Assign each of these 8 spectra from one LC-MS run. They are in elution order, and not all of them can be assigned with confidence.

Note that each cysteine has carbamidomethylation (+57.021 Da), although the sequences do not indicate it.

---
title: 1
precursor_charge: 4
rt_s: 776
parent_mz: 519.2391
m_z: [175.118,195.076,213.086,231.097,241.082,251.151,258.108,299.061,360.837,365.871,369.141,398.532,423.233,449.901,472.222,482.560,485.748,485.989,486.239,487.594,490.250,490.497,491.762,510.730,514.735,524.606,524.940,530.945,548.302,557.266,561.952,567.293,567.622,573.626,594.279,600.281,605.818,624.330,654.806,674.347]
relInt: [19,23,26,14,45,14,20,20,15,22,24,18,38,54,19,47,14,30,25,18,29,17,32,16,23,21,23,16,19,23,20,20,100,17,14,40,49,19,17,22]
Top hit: EEQELHDIHSTRS(ph)KER 45%; alternatively EEQELHDIHS(ph)TRSKER 25%; alternatively EEQELHDIHST(ph)RSKER 20%
Ions assigned for the leading candidate: 175.12 [y1], 472.22 [y7++], 360.84 [y8+++], 398.53 [y9+++], 654.81 [y10++], 482.56 [y11+++], 423.23 [y7-H3PO4++], 491.76 [y8-H3PO4++], 548.30 [y9-H3PO4++], 605.82 [y10-H3PO4++], 674.35 [y11-H3PO4++], 241.08 [b2-H2O], 369.14 [b3-H2O], 231.10 [a2], 514.74 [precursor-H2O++++]

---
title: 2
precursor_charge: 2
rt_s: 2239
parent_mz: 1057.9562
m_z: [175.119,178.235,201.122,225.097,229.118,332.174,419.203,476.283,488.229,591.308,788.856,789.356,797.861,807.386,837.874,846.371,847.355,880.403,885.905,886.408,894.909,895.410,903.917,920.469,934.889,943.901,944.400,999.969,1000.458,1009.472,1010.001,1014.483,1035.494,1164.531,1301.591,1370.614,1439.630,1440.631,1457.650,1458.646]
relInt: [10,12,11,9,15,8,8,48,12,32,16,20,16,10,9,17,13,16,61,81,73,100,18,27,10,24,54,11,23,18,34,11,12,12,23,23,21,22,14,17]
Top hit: VEPPHSS(ph)HEDLTDDLSTR 80%; alternatively VEPPHS(ph)SHEDLTDDLSTR 15%
Ions assigned for the leading candidate: 175.12 [y1], 476.28 [y4], 591.31 [y5], 807.39 [y7], 920.47 [y8], 1035.49 [y9], 1164.53 [y10], 1301.59 [y11], 943.90 [y16++], 229.12 [b2], 1370.61 [y12-H3PO4], 1457.65 [y13-H3PO4], 797.86 [y14-H3PO4++], 846.37 [y15-H3PO4++], 894.91 [y16-H3PO4++], 934.89 [y16-H2O++], 201.12 [a2], 332.17 [internal PPH], 419.20 [internal PPHS], 895.41 [y16-H3PO4++ iso1], 1458.65 [y13-H3PO4 iso1]

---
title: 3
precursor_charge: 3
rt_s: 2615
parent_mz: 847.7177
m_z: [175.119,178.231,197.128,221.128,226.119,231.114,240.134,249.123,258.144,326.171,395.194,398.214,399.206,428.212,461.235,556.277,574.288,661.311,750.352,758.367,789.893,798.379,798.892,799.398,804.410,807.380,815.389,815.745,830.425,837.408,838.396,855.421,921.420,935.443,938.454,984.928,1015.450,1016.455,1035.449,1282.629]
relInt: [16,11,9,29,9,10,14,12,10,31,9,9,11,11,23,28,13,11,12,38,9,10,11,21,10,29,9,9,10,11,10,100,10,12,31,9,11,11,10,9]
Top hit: (pyro)-QLTFTAEDSGKESKT(ph)PPAEGQEK 75%; alternatively (pyro)-QLTFTAEDSGKES(ph)KTPPAEGQEK 10%; alternatively (pyro)-QLTFTAEDS(ph)GKESKTPPAEGQEK 5%
Ions assigned for the leading candidate: 461.24 [y4], 661.31 [y6], 758.37 [y7], 855.42 [y8], 428.21 [y8++], 326.17 [b3], 574.29 [b5], 258.14 [y2-H2O], 837.41 [y8-H2O], 838.40 [y8-NH3], 938.45 [y9-H3PO4], 1282.63 [y12-H3PO4], 935.44 [y18-H3PO4++], 556.28 [b5-H2O], 197.13 [a2], 221.13 [internal TF-CO], 231.11 [internal TF-H2O], 249.12 [internal TF], 395.19 [internal PPAE]

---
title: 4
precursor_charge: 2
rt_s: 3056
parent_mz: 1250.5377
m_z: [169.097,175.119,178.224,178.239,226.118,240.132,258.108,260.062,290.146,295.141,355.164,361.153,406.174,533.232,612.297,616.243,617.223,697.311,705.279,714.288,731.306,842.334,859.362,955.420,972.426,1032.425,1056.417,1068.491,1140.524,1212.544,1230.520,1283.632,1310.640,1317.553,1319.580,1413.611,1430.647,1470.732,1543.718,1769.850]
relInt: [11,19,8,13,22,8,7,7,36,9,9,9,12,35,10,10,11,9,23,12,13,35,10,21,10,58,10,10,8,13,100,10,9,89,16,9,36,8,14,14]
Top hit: QSYGES(ph)PQLLSPTPTEGDQDDR 85%; alternatively QS(ph)YGESPQLLSPTPTEGDQDDR 5%
Molecular formula: C100H155N28O45P | Intensity explained: 61% | Bonds covered: 9 of 21 | Order not shown by the fragments: Q1-Q8, P12-T13, P14-E16, G17-D18, Q19-D20
Ions assigned for the leading candidate: 175.12 [y1], 290.15 [y2], 533.23 [y4], 705.28 [y6], 1032.43 [y9], 1230.52 [y11], 1317.55 [y12], 1430.65 [y13], 1543.72 [y14], 1413.61 [y13-NH3], 361.15 [b3-H2O], 731.31 [b7-H3PO4], 859.36 [b8-H3PO4], 226.12 [internal PQ]

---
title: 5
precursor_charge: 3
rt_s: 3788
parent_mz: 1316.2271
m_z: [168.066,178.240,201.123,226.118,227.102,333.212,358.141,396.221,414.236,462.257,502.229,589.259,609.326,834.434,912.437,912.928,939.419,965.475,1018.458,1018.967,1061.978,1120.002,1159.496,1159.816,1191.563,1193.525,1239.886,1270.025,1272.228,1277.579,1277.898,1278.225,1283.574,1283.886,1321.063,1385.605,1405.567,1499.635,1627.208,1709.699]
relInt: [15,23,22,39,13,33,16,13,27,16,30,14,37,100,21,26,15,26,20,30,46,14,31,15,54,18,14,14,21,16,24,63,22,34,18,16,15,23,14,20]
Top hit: DLKGPSS(ph)QEDESGGLEDSPDRGACSTPEMPQFESVK 35%; alternatively DLKGPSSQEDES(ph)GGLEDSPDRGACSTPEMPQFESVK 25%; alternatively DLKGPS(ph)SQEDESGGLEDSPDRGACSTPEMPQFESVK 20%; alternatively something else 20%
Ions assigned for the leading candidate: 333.21 [y3], 462.26 [y4], 609.33 [y5], 834.43 [y7], 965.48 [y8], 1191.56 [y10], 912.44 [y16++], 1018.46 [y18++], 1061.98 [y19++], 414.24 [b4], 1709.70 [b16], 396.22 [b4-H2O], 1120.00 [b22-H3PO4++], 201.12 [a2], 1283.57 [precursor-H3PO4+++], 226.12 [internal PQ], 227.10 [internal PE], 358.14 [internal PEM], 502.23 [internal PQFE], 589.26 [internal PQFES], 1018.97 [y18++ iso1]

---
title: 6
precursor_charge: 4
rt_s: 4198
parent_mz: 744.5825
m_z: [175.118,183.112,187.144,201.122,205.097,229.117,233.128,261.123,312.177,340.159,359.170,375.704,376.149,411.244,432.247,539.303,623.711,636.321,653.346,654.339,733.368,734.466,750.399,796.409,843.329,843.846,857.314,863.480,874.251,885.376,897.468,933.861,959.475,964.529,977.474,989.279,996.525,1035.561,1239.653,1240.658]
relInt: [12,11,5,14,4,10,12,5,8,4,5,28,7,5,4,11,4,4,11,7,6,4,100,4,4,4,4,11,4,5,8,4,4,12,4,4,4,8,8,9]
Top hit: LDPYDS(ph)SEDDKEYVGFATLPNQVHR 30%; alternatively LDPYDSS(ph)EDDKEYVGFATLPNQVHR 30%; alternatively LDPYDSSEDDKEY(ph)VGFATLPNQVHR 20%; alternatively LDPY(ph)DSSEDDKEYVGFATLPNQVHR 10%
Ions assigned for the leading candidate: 175.12 [y1], 312.18 [y2], 411.24 [y3], 539.30 [y4], 653.35 [y5], 750.40 [y6], 375.70 [y6++], 863.48 [y7], 432.25 [y7++], 964.53 [y8], 1035.56 [y9], 1239.65 [y11], 229.12 [b2], 636.32 [y5-NH3], 733.37 [y6-NH3], 201.12 [a2], 205.10 [internal GF], 233.13 [internal PY-CO], 261.12 [internal PY], 340.16 [internal PNQ], 376.15 [internal DPY], 1240.66 [y11 iso1]

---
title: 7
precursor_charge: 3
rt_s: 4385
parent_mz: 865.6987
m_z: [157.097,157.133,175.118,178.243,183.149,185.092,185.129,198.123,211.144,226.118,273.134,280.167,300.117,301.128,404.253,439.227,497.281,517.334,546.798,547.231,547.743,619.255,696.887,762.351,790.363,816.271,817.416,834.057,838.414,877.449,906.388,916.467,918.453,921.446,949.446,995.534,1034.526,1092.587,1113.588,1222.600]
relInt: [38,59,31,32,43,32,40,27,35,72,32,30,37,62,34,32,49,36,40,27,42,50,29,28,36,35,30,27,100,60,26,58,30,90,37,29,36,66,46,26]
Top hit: HYT(ph)VGSY(ph)DSFDAPSDYIIKEK 25%; alternatively HYT(ph)VGS(ph)YDSFDAPSDYIIKEK 20%; alternatively HYT(ph)VGSYDS(ph)FDAPSDYIIKEK 15%; alternatively HYTVGS(ph)Y(ph)DSFDAPSDYIIKEK 10%; alternatively something else 30%
Ions assigned for the leading candidate: 404.25 [y3], 517.33 [y4], 995.53 [y8], 1092.59 [y9], 546.80 [y9++], 301.13 [b2], 273.13 [a2]

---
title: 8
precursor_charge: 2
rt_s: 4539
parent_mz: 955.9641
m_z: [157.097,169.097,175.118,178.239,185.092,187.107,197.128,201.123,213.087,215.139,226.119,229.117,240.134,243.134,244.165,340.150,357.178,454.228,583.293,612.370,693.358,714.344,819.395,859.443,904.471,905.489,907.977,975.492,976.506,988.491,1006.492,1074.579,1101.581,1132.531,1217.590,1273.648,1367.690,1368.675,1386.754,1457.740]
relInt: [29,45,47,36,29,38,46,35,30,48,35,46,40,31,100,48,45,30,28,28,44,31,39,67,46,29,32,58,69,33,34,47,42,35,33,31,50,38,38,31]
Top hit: VEQALS(ph)EVASSLQSSAPK 90%
Molecular formula: C77H132N21O33P | Intensity explained: 25% | Bonds covered: 5 of 17 | Order not shown by the fragments: V1-E2, A4-E7, V8-A9, S10-A16, P17-K18
Ions assigned: 244.17 [y2], 904.47 [y9], 1074.58 [y11], 229.12 [b2], 357.18 [b3], 693.36 [y14-H3PO4++], 340.15 [b3-NH3], 201.12 [a2]

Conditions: The sample material stems from Mus musculus. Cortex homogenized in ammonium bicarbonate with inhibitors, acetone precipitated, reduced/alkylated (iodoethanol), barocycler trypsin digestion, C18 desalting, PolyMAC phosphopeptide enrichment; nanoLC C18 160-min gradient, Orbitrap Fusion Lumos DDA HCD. Sample conditions: strain: C57; material: sensorimotor cortex homogenate; treatment: alpha-synuclein preformed fibrils; time: 3 months post-injection; extract: phosphopeptide enrichment (PolyMAC). Digestion of the proteins employed trypsin. MS instrument: Orbitrap Fusion Lumos | fragmentation: HCD.